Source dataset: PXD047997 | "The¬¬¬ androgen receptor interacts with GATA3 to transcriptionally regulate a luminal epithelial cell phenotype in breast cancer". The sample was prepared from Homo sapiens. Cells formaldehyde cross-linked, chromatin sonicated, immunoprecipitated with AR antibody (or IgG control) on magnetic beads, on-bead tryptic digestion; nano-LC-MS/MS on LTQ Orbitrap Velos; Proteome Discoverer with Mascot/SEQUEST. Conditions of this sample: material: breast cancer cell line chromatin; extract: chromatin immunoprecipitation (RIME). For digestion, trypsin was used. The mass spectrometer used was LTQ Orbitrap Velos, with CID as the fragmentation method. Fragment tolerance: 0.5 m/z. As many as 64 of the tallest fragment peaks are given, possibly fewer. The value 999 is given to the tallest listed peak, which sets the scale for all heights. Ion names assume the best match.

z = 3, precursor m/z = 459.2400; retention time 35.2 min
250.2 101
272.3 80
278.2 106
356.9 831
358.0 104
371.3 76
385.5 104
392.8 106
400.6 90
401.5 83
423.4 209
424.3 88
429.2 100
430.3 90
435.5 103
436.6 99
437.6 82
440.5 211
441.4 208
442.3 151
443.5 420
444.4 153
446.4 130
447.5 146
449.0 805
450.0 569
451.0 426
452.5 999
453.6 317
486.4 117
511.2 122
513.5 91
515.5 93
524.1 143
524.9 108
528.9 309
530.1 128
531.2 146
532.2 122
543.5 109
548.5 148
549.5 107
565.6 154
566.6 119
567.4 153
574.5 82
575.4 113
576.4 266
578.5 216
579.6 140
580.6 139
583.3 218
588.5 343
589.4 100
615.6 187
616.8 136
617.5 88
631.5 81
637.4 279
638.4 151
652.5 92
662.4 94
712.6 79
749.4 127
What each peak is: y5 (583.3), y7++ (423.4), y10++ (588.5), b5 (531.2), b6 (662.4), b11++ (615.6)
Top hit: SLKSDMMSHLVK (near certain)
Modifications: none
Formula: C58H102N16O18S2
Calculated mass: 1374.6999 Da
Error: -1.3 ppm
Intensity explained: 10%
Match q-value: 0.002
Measured neutral mass: 1374.698 Da